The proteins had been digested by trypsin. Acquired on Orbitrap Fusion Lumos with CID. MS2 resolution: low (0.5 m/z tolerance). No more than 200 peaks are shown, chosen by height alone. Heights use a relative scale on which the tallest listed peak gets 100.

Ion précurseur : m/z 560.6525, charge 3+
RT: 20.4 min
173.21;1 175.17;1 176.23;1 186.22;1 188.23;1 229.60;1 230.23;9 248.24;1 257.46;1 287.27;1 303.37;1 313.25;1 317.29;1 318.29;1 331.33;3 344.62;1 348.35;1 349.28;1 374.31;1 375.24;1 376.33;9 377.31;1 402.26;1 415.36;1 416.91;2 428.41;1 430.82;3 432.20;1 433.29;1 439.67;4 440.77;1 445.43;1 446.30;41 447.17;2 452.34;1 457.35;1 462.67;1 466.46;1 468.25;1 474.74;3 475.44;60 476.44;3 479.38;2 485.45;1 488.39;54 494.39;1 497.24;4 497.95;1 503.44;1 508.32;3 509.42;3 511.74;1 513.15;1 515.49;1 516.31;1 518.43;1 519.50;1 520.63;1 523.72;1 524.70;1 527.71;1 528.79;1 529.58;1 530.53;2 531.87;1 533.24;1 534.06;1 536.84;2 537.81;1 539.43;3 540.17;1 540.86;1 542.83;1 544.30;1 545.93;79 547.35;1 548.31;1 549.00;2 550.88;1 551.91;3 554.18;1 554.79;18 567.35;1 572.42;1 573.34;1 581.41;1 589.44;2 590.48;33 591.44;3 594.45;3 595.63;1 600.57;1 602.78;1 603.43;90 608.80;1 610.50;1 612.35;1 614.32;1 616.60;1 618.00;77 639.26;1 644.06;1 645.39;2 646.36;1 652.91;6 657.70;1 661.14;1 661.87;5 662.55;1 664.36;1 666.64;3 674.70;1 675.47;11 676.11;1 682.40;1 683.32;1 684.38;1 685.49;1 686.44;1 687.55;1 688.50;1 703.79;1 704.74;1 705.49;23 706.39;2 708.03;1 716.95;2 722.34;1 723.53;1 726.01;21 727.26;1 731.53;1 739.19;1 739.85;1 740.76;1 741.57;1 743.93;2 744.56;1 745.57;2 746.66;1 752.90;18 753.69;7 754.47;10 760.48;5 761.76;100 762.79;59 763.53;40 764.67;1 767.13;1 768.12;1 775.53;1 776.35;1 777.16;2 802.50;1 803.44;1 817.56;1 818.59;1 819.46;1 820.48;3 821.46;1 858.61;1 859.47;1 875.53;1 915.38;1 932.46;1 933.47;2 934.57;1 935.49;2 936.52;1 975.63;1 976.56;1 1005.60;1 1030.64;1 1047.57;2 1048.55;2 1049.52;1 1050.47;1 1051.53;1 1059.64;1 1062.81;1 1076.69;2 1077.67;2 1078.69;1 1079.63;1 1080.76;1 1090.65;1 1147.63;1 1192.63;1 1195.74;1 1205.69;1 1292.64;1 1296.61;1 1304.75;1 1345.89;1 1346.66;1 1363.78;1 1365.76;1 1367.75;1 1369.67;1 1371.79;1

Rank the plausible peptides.
(+229.16)-TDGK(+229.16)DDDVK(+229.16) (0.99)

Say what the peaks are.
b(1) (331.33); y(1) (376.33); y(1) isotope (377.31); b(4)^2+ (430.82); b(2) (446.30); b(2) isotope (447.17); y(2) (475.44); y(2) isotope (476.44); b(5)^2+ (488.39); b(6)-18^2+ (536.84); b(6)^2+ (545.93); precursor-18^3+ (554.79); y(6)^2+ (589.44); y(3) (590.48); y(3) isotope (591.44); b(7)-18^2+ (594.45); b(7)^2+ (603.43); y(7)^2+ (618.00); b(8)^2+ (652.91); y(8)-18^2+ (666.64); y(8)^2+ (675.47); y(4) (705.49); y(4) isotope (706.39); y(5) (820.48); y(5) isotope (821.46)